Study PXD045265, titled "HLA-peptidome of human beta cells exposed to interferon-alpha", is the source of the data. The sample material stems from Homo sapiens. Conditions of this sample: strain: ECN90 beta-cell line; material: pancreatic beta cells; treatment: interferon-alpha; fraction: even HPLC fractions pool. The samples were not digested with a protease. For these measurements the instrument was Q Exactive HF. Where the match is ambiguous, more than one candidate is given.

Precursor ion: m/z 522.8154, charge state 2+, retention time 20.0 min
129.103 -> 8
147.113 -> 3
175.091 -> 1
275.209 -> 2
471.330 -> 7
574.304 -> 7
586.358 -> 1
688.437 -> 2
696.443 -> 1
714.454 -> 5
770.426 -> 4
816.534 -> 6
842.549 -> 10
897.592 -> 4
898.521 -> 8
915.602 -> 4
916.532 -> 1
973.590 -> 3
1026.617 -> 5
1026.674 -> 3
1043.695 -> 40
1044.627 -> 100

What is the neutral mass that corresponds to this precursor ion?
1043.616 Da, the result of (m/z minus 1.00728) times 2.

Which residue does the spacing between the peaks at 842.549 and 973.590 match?
The match is methionine (M): gap 131.041, residue mass 131.040.

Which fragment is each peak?
y1 = 147.113, y2 = 275.209, y4 = 471.330, y5 = 586.358, y6 = 714.454, y7 = 842.549, y8 = 973.590, b5 = 574.304, b7 = 770.426, b8 = 898.521, y1-18 = 129.103, y6-18 = 696.443, a2 = 175.091, precursor = 1044.627

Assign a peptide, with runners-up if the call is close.
AMKKDPVKK
Match confidence: 0.99
Alternatives: nothing close

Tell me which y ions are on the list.
y1, y2, y4, y5, y6, y7 and y8.